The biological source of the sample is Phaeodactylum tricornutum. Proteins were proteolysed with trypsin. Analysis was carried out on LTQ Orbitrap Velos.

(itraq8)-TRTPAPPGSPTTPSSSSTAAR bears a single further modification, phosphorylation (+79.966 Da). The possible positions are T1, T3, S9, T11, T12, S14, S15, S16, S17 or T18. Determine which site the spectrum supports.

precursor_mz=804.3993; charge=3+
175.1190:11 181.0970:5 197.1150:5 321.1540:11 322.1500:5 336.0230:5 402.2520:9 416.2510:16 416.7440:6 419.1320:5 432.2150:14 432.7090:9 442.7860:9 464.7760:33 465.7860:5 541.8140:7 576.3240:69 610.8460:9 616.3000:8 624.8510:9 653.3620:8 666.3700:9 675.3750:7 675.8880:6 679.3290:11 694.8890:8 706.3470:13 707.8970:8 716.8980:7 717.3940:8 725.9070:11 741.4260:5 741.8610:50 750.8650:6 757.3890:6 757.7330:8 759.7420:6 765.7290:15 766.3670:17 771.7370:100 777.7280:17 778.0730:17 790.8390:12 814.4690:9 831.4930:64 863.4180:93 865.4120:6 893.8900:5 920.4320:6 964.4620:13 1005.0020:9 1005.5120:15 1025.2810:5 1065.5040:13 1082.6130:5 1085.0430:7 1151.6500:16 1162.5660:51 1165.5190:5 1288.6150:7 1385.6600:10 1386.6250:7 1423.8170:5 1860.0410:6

With the modification on S9 there is a fit to y11 at 1065.5040 and y12 at 1162.5660; with it on T11 there is not. Modification at S9 explains y10 at 964.4620, y11 at 1065.5040 and y12 at 1162.5660; modification at T12 does not. The modification must be on S9, not on S14, to fit y8 at 766.3670, y9 at 863.4180 and y12 at 1162.5660. The peptide is (itraq8)-TRTPAPPGS(ph)PTTPSSSSTAAR, with the modification on S9.

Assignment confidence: 0.99
Assignments: y1 (175.1190); b5++ (416.2510); internal PPGS(ph) (419.1320); y9++ (432.2150); b6++ (464.7760); b8++ (541.8140); b9-H3PO4++ (576.3240); b9-H2O++ (616.3000); b10-H3PO4++ (624.8510); b11-H3PO4++ (675.3750); y7 (679.3290); b12-H3PO4++ (725.9070); y16-H3PO4++ (741.8610); y8 (766.3670); precursor-H3PO4+++ (771.7370); y16++ (790.8390); b5-NH3 (814.4690); b5 (831.4930); y9 (863.4180); y10 (964.4620); y11 (1065.5040); b8 (1082.6130); b9-H3PO4 (1151.6500); y12 (1162.5660); y14-H3PO4 (1288.6150); y15-H3PO4 (1385.6600)